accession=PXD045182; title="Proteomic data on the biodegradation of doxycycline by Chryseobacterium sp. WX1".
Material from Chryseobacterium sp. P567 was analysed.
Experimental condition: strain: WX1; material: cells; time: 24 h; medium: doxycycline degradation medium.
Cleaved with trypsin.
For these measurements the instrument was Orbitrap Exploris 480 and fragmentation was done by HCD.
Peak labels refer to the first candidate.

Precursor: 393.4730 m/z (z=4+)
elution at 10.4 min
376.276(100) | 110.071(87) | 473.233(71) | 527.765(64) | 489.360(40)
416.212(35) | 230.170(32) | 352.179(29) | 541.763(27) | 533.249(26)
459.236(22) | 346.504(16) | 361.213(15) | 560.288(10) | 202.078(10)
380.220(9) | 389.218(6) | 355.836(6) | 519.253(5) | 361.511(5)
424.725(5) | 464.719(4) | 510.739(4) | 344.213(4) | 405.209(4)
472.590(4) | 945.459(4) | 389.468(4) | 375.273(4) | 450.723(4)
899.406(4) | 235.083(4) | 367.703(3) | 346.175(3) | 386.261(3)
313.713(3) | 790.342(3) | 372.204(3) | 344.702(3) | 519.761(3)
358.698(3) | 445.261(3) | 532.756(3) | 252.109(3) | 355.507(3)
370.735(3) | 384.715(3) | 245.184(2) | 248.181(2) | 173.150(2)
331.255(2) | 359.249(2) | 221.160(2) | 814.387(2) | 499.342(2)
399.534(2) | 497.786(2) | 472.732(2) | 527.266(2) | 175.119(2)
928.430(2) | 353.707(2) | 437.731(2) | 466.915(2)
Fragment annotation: imm. H = 110.071; whole tag = 230.170; y2 2+ = 245.184; NH internal = 252.109; y3 2+ = 313.713; b1 = 344.213; b4 2+ = 358.698; y1-NH3 = 359.249; b7 3+ = 361.511; y4 2+ = 370.735; y1 = 376.276; prec-NH3 4+ = 389.218; prec-NH3 4+ 13C = 389.468; b5 2+ = 416.212; b2 = 445.261; b6-NH3 2+ = 464.719; b6 2+ = 473.233; y2 = 489.360; y6-NH3 2+ = 497.786; b7-H2O 2+ = 532.756; b7-NH3 2+ = 533.249; b7 2+ = 541.763; b3 = 560.288; b5-NH3 = 814.387; b6-NH3 = 928.430; b6 = 945.459
Peptide candidates:
#1 (tmt)-NTDRDNHLK(tmt) 0.99
Mods: a TMT 6/10/11-plex tag on the N-terminus and a TMT 6/10/11-plex tag on K9
Theoretical neutral mass: 1569.8629 Da
Precursor error: -0.0 ppm
Backbone bonds with an ion: 8 of 8
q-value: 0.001
Specificity: one end was not made by the enzyme